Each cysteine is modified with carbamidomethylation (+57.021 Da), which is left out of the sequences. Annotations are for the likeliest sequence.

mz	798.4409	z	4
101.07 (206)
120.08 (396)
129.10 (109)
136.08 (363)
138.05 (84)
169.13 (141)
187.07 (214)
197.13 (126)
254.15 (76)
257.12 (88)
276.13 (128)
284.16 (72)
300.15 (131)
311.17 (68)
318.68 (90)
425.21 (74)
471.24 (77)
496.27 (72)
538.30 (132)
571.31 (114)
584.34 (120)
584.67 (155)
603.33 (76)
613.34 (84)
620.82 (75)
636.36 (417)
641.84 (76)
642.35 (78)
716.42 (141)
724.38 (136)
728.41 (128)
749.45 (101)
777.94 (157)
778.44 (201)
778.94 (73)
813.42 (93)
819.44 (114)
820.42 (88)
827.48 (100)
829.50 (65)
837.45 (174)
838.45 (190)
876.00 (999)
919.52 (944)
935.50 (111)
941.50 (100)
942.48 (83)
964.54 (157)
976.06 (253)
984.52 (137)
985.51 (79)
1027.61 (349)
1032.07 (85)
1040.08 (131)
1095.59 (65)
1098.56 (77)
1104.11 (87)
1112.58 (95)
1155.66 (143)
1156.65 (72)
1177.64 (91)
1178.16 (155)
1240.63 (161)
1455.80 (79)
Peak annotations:
mz,ion
1155.66,y9
1455.80,y12
728.41,y12(2+)
777.94,y13(2+)
827.48,y14(2+)
876.00,y15(2+)
584.34,y15(3+)
919.52,y16(2+)
613.34,y16(3+)
976.06,y17(2+)
1040.08,y18(2+)
1104.11,y19(2+)
1177.64,y20(2+)
964.54,y25(3+)
187.07,b2
300.15,b3
496.27,b5
837.45,b8
984.52,b9
1112.58,b10
1240.63,b11
1095.59,y19-NH3(2+)
819.44,b8-H2O
820.42,b8-NH3
257.12,QQ internal
276.13,FQ internal
284.16,SPV internal
311.17,PVN internal
101.07,imm. Q
120.08,imm. F
584.67,y15(3+) iso1
778.44,y13(2+) iso1
Sequences that fit:
1. EGLPVNNIFQQISPVVGDKQ[+0.9840]PTILKWRI | very likely, 90%
Calculated mass: 3189.7550 Da
Mass error: -6.4 ppm
Matched intensity: 60%
Cleavages seen: 13 of 27
Neutral mass: 3189.734 Da
Residues whose order the peaks leave open: E1-G2, P4-V5, N6-I8, G17-K19, Q20-I28

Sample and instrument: Sample from Homo sapiens. The sample: strain: Jurkat; extract: K-GG peptide immunoprecipitation; method: SILAC triple labelling (light/medium/heavy), basic reversed-phase fractionation; fraction: basic reversed-phase fraction 1. Fragmentation was carried out by HCD.